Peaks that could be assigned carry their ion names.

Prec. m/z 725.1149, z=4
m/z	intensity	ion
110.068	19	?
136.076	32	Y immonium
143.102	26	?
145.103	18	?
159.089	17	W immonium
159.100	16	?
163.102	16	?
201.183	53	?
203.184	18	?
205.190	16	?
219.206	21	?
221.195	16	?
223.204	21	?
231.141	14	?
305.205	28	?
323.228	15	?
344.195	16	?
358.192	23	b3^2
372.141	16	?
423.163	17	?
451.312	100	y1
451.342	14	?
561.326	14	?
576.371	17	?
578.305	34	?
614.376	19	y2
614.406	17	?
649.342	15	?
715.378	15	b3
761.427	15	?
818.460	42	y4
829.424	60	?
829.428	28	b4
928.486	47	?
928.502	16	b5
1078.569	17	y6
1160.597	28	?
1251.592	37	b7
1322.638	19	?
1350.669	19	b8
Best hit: [iTRAQ8plex]-SWHNVYC[Carbamidomethyl]VINNQEMGFYK[iTRAQ8plex] - 99%
Error: +1.9 ppm
Explained intensity: 37%
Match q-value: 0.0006
Protein match: Spectrin beta chain (SPTBN1, A0ABI7VQT8)
Protein's organism: Felis catus
Neutral mass: 2896.430 Da
Order taken from the database: S1-H3, Y6-C7, I9-Q12, E13-M14, G15-F16

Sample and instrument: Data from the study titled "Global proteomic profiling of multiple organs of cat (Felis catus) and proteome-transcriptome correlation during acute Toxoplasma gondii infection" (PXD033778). organism=Felis catus. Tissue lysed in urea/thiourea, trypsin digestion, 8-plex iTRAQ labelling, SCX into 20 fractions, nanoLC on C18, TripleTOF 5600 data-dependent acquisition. Sample details: time: 7 days post-infection. Protein digestion was performed with trypsin. The instrument was TripleTOF 5600.